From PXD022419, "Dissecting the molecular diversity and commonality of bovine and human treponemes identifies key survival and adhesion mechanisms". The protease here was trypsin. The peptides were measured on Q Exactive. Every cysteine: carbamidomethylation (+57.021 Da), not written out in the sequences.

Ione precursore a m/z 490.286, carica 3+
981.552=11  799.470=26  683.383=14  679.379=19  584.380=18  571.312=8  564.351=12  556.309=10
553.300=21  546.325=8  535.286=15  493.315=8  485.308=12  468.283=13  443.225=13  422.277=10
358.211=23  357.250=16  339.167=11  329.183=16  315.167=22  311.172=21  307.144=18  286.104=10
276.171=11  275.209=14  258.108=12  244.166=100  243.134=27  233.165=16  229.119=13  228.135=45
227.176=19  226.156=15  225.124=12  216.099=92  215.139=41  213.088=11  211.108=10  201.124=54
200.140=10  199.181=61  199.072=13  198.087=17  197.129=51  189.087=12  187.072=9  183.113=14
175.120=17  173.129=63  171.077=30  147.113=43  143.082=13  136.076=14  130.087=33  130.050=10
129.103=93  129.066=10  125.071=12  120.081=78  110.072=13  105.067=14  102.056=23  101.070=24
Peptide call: ELLNTVSQVQLPK - 99%
Share of listed intensity explained: 39%
Backbone bonds with an ion: 8 of 12
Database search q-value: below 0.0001
Measured neutral mass: 1467.836 Da
Order not shown by the fragments: E1-L2, L3-T5, S7-Q8
Annotation: y2 244.166 | y1-H2O 129.103 | y1 147.113 | a2 215.139 | y1-NH3 130.087 | b2 243.134 | y7 799.470 | Imm-Q 101.070 | a1 102.056 | internal NTV 315.167 | internal LNT-H2O 311.172 | b5-H2O 553.300 | y5 584.380 | y3 357.250 | internal LNT 329.183 | y2-H2O 226.156 | internal SQVQ 443.225 | y4-NH3 468.283 | b2-H2O 225.124 | y4 485.308 | b5 571.312